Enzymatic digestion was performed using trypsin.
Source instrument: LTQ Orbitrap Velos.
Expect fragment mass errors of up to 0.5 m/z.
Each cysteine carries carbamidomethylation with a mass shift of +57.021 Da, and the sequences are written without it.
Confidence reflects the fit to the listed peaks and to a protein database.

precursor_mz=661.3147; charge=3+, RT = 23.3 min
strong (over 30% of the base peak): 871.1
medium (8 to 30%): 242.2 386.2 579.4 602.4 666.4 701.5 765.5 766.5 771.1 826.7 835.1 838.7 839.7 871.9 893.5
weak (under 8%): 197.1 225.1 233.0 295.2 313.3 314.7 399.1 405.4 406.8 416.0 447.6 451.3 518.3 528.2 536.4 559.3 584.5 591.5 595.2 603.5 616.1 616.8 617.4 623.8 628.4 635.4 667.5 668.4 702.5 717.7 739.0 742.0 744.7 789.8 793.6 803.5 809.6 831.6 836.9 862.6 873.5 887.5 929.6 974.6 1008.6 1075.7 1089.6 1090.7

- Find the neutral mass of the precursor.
  That works out to 1980.922 Da: (m/z − 1.00728) × 3.

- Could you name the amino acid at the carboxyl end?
  R, that is, arginine.

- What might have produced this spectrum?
  #1 LKAEGSDLCDKVSEM(ox)QR - 0.99

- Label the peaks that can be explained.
    242.2 b2
  313.3 b3
  579.4 y4
  666.4 y5
  667.5 y5+i
  701.5 b7
  765.5 y6
  766.5 y6+i
  771.1 y13²⁺
  871.1 y15²⁺
  893.5 y7
  974.6 b9
  1008.6 y8
  1089.6 b10

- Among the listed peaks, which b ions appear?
  b2, b3, b7, b9 and b10.

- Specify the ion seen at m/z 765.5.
  m/z 765.5 = y6; the last 6 residues (VSEMQR), charge 1+.

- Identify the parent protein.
  Ribophorin I (RPN1, A0AC11BZ03), residues 725 to 741; the same sequence is also encoded elsewhere (other genes: 1).